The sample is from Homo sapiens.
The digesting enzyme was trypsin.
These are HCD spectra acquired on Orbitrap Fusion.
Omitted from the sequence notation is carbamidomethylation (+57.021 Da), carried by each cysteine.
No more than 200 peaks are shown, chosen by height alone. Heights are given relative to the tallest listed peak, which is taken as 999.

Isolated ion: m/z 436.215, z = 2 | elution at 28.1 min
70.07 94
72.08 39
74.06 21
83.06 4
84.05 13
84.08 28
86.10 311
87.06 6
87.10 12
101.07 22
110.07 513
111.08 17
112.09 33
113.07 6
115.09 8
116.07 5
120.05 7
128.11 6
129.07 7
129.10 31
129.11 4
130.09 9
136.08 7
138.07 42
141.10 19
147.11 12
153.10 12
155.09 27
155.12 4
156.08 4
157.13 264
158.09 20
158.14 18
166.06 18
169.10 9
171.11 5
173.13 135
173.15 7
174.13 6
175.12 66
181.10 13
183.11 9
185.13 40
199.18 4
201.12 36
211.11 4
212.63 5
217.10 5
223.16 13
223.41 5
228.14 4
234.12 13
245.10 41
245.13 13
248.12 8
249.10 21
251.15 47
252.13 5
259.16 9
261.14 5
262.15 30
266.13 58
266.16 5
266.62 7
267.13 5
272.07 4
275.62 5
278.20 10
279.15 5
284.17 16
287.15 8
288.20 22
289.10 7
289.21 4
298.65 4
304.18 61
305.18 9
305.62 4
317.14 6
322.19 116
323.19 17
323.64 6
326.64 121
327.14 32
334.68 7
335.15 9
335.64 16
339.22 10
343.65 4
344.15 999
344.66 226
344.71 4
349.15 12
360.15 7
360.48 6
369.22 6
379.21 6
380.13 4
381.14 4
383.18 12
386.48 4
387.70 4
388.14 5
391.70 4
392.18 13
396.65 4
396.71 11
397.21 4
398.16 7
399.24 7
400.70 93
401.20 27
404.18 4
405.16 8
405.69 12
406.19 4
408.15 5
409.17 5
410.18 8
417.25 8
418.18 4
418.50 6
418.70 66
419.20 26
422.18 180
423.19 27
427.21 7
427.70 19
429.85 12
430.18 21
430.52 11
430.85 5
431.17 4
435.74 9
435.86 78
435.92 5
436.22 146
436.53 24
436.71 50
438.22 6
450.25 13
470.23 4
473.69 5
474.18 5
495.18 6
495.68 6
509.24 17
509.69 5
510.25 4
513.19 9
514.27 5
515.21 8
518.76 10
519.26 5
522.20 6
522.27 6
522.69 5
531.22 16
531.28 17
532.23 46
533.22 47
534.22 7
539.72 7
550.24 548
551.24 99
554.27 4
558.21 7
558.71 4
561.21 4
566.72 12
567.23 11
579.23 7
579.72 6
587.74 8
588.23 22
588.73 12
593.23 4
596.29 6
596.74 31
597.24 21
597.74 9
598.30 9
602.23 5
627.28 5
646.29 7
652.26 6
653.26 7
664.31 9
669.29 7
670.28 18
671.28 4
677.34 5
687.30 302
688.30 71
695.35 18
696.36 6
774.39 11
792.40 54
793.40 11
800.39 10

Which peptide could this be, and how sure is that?
- ALHQCSR - 99%

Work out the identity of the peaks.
[(344.15, "y5++"), (550.24, "y4+"), (110.07, "immonium H"), (86.10, "immonium L/I"), (687.30, "y5+"), (157.13, "a2+"), (344.66, "y5++ isotope"), (422.18, "y3+"), (436.22, "prec++"), (322.19, "b3+"), (551.24, "y4+ isotope"), (400.70, "y6++"), (688.30, "y5+ isotope"), (175.12, "y1+"), (304.18, "b3-H2O+"), (266.13, "internal HQ"), (436.71, "prec++ isotope"), (251.15, "internal LH"), (533.22, "y4-NH3+"), (532.23, "y4-H2O+"), (185.13, "b2+"), (112.09, "immonium R-NH3"), (262.15, "y2+"), (423.19, "y3+ isotope"), (401.20, "y6++ isotope"), (101.07, "immonium Q"), (158.09, "y1-NH3+"), (427.70, "prec-NH3++"), (670.28, "y5-NH3+"), (158.14, "a2+ isotope"), (323.19, "b3+ isotope"), (111.08, "immonium H isotope"), (335.64, "y5-NH3++"), (84.05, "immonium Q-NH3"), (223.16, "internal LH-CO"), (450.25, "b4+"), (392.18, "y6-NH3++"), (245.13, "y2-NH3+"), (87.10, "immonium L/I isotope"), (800.39, "y6+"), (335.15, "y5-H2O++"), (305.18, "b3-H2O+ isotope"), (513.19, "internal HQCS"), (405.16, "y3-NH3+"), (289.10, "internal QC"), (427.21, "prec-H2O++"), (534.22, "y4-NH3+ isotope"), (266.62, "y4-H2O++"), (669.29, "y5-H2O+"), (379.21, "internal LHQ"), (267.13, "internal HQ isotope"), (275.62, "y4++"), (391.70, "y6-H2O++"), (129.11, "immonium R"), (671.28, "y5-NH3+ isotope")]